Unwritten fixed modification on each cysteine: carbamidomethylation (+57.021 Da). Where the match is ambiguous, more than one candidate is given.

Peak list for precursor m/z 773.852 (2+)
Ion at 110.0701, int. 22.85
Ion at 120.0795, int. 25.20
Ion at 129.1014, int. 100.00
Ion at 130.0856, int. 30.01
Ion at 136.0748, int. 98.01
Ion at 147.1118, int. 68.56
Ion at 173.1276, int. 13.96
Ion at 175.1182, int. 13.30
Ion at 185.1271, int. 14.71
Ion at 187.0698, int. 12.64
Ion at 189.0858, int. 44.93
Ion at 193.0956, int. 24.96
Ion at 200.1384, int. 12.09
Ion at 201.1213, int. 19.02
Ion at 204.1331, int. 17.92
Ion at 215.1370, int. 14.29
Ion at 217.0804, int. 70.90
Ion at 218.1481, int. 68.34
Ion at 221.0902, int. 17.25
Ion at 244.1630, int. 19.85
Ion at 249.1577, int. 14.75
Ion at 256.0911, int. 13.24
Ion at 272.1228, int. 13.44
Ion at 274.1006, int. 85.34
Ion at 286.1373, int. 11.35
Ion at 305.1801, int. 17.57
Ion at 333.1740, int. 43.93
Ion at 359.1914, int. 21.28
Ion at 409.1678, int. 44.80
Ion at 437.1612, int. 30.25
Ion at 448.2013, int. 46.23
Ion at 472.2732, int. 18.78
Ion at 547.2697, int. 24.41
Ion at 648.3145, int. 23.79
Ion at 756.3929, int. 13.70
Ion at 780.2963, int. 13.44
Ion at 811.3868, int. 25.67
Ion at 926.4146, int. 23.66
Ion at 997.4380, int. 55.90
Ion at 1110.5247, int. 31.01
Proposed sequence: SEGYIADYTVDDAK (confidence 0.99)
Molecular formula: C67H99N15O27 | Theoretical neutral mass: 1545.6835 Da | Intensity explained: 79% | Backbone bonds with an ion: 11 of 13 | Measured neutral mass: 1545.689 Da | Residues the ladder does not order: S1-E2, A6-D7
Fragment matches:
Ion at 110.0701, int. 22.85 ?
Ion at 120.0795, int. 25.20 ?
Ion at 129.1014, int. 100.00 y1-H2O
Ion at 130.0856, int. 30.01 y1-NH3
Ion at 136.0748, int. 98.01 Imm-Y
Ion at 147.1118, int. 68.56 y1
Ion at 173.1276, int. 13.96 ?
Ion at 175.1182, int. 13.30 ?
Ion at 185.1271, int. 14.71 internal-IA
Ion at 187.0698, int. 12.64 internal-EG
Ion at 189.0858, int. 44.93 a2
Ion at 193.0956, int. 24.96 internal-GY-CO
Ion at 200.1384, int. 12.09 y2-H2O
Ion at 201.1213, int. 19.02 y2-NH3
Ion at 204.1331, int. 17.92 ?
Ion at 215.1370, int. 14.29 ?
Ion at 217.0804, int. 70.90 b2
Ion at 218.1481, int. 68.34 y2
Ion at 221.0902, int. 17.25 internal-GY
Ion at 244.1630, int. 19.85 ?
Ion at 249.1577, int. 14.75 ?
Ion at 256.0911, int. 13.24 b3-H2O
Ion at 272.1228, int. 13.44 ?
Ion at 274.1006, int. 85.34 b3
Ion at 286.1373, int. 11.35 ?
Ion at 305.1801, int. 17.57 ?
Ion at 333.1740, int. 43.93 y3
Ion at 359.1914, int. 21.28 ?
Ion at 409.1678, int. 44.80 a4
Ion at 437.1612, int. 30.25 b4
Ion at 448.2013, int. 46.23 y4
Ion at 472.2732, int. 18.78 ?
Ion at 547.2697, int. 24.41 y5
Ion at 648.3145, int. 23.79 y6
Ion at 756.3929, int. 13.70 ?
Ion at 780.2963, int. 13.44 ?
Ion at 811.3868, int. 25.67 y7
Ion at 926.4146, int. 23.66 ?
Ion at 997.4380, int. 55.90 y9
Ion at 1110.5247, int. 31.01 y10

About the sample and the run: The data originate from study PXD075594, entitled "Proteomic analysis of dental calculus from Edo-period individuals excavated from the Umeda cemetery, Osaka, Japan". Digested with trypsin. Note that the data were acquired on Q Exactive Plus with HCD fragmentation.